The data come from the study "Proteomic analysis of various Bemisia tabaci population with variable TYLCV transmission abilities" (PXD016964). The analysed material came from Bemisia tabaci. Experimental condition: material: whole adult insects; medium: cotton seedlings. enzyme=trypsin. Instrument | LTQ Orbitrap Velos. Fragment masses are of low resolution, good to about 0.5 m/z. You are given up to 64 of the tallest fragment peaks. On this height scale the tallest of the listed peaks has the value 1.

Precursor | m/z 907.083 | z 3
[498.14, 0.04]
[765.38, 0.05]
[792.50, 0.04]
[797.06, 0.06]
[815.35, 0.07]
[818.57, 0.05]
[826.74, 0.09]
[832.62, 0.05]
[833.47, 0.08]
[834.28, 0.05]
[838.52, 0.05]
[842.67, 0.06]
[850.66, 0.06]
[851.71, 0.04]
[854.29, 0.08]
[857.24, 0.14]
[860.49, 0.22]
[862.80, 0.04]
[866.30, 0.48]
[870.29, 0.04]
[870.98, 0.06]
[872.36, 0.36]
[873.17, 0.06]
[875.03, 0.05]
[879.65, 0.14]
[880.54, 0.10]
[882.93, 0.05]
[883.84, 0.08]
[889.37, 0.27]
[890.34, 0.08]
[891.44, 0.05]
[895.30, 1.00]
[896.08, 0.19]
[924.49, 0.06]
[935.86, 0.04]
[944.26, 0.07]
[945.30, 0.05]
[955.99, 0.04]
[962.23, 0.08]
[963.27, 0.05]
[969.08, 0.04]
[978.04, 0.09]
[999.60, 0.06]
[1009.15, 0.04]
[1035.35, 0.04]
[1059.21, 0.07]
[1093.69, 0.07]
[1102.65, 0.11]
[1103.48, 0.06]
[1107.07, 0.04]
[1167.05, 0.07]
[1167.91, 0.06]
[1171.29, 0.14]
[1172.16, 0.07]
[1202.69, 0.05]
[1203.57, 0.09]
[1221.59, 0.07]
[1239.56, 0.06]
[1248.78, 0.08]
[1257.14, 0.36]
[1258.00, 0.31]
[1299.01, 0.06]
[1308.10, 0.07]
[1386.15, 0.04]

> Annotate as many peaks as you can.
y7 = 765.38, y10 = 1035.35, y17++ = 879.65, y21++ = 1102.65, y22++ = 1167.05, y23++ = 1202.69, b8 = 833.47, b9 = 962.23, b15++ = 792.50, b19++ = 978.04, b22++ = 1171.29, b23++ = 1221.59, b24++ = 1257.14, b25+++ = 872.36, b5-H2O = 498.14, b8-H2O = 815.35, b8 isotope = 834.28, b9 isotope = 963.27

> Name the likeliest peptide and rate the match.
EGEAESTEEPKPVAETNGVKEETATS
Reliability: 0.99

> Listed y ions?
y7, y10, y17, y21, y22 and y23.

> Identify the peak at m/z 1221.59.
The signal at m/z 1221.59 corresponds to b23++, namely the first 23 residues (EGEAESTEEPKPVAETNGVKEET), charge 2+.